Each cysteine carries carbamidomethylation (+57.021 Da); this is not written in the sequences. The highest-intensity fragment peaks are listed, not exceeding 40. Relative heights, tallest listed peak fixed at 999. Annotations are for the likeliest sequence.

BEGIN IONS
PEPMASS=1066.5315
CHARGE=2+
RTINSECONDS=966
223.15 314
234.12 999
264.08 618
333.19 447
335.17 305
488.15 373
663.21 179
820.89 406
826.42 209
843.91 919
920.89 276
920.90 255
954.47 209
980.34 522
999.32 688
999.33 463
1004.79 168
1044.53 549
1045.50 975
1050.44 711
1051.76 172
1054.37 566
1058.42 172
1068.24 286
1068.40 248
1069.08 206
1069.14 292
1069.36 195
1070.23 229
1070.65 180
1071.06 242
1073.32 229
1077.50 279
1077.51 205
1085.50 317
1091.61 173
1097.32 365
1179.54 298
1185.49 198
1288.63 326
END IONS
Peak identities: no assignments
Leading candidate: unknown

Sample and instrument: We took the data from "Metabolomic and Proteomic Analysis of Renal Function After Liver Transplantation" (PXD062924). The sample was prepared from Homo sapiens. Experimental condition: run type: pooled QC; method: iterative MS/MS, 8 µl injection, HSA/immunoglobulin depleted. Digestion was done with trypsin. Acquired with CID fragmentation.